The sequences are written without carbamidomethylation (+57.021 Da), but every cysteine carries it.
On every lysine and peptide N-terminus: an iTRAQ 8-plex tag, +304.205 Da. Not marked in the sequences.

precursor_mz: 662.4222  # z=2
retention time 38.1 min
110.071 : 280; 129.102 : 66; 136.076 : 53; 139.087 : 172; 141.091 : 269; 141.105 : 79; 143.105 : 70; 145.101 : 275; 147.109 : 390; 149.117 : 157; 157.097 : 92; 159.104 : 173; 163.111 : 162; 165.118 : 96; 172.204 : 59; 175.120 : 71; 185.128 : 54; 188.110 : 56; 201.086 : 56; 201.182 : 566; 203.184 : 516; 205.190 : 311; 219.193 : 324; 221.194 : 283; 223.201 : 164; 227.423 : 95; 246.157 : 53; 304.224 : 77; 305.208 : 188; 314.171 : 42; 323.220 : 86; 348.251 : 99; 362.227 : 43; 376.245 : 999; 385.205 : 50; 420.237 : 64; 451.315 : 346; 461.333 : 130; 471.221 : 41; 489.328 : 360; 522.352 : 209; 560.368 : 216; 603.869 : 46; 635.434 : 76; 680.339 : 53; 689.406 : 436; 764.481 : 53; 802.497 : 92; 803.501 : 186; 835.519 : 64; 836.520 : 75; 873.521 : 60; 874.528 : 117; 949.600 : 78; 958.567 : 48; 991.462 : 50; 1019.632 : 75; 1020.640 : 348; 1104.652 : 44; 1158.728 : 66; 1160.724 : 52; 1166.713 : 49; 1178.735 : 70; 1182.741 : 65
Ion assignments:
y1 451.32
y2 522.35
y3 635.43
y4 764.48
y5 835.52
b1 376.25
b2 489.33
b3 560.37
b4 689.41
b5 802.50
b6 873.52
a1 348.25
a2 461.33
int. LAE 314.17
int. AEIA 385.21
tag ion 305.21
Putative peptide: ALAEIAK
Est. probability: 98%
Alternative assignments: none
Modifications: only the fixed ones
Share of listed intensity explained: 34%
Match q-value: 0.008
Stretches of unproven order: none

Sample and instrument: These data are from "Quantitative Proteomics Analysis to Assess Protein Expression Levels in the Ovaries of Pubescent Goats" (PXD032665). Biological source: Capra hircus. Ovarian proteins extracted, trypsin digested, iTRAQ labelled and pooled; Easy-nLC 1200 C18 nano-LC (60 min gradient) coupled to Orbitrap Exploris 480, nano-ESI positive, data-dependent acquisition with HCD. Experimental condition: strain: Anhui white goat; material: ovary; itraq mix: prepubertal and pubertal ovaries. Protease used: trypsin.